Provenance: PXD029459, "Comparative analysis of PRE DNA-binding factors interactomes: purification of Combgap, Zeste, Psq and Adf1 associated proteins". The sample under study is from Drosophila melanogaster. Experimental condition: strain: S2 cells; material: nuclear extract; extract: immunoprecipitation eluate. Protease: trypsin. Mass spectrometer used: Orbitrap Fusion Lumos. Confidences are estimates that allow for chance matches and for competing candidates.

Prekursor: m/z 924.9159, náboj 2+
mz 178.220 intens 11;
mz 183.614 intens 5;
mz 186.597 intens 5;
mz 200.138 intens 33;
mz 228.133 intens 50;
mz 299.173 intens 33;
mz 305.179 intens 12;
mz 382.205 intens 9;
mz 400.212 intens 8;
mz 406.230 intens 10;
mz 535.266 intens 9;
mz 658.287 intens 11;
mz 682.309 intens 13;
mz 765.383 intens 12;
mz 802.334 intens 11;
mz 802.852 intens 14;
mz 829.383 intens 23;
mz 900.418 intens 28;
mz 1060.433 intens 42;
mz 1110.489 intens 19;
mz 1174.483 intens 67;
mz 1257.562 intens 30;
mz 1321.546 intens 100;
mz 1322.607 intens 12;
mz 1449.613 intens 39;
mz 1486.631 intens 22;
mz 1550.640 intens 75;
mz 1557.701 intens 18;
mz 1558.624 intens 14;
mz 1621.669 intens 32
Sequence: NLATQFNC[+57.0215]AFM[+15.9949]ETSAK, 99%
PTMs: carbamidomethylation on C8 and oxidation on M11
Elemental formula: C78H121N21O27S2
Mass error: -0.5 ppm
Bond coverage: 12 of 15
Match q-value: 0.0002
Protein match: Ras-related protein Rap1 (Rap1, P08645)
Location: 133-148
Taxon: Drosophila melanogaster
Residues the ladder does not order: N1-L2, S14-K16
Marked peaks:
  200.138 a2
  228.133 b2
  299.173 b3
  305.179 y3
  382.205 b4-18
  400.212 b4
  406.230 y4
  535.266 y5
  682.309 y6
  802.334 y14-18(2+)
  802.852 y14-17(2+)
  829.383 y7
  900.418 y8
  1060.433 y9
  1110.489 y10-64
  1174.483 y10
  1321.546 y11
  1449.613 y12
  1550.640 y13
  1557.701 y14-64
  1621.669 y14